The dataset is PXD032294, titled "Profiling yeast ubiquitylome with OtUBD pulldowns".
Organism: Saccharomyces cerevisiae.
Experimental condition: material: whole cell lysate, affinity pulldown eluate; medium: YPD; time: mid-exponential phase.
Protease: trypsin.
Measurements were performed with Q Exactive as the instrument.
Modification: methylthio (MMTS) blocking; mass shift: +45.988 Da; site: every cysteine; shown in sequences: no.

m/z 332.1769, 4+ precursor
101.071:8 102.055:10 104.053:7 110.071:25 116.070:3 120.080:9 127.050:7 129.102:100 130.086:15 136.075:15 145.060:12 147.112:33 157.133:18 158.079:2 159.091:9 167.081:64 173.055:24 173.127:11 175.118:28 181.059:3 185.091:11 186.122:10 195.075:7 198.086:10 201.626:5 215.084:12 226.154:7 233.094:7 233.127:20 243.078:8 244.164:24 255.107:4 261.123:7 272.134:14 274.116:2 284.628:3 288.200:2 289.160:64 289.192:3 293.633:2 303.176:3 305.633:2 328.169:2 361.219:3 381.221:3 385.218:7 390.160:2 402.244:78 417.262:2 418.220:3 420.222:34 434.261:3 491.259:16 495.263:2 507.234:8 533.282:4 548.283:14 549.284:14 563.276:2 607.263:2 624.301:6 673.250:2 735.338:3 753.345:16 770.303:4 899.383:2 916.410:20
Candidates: {"AIKPYEENHPK": 0.99}
Modifications: none
Chemical formula: C60H92N16O18
Neutral mass: 1324.678 Da
Interpreted peaks:
147.11 y1
244.16 y2
381.22 y3
495.26 y4
624.30 y5
753.35 y6
916.41 y7
507.23 y8²⁺
129.10 y1-H2O
130.09 y1-NH3
226.15 y2-H2O
735.34 y6-H2O
899.38 y7-NH3
157.13 a2
390.16 int. PYE
770.30 int. PYEENH
102.06 imm. E
110.07 imm. H
136.08 imm. Y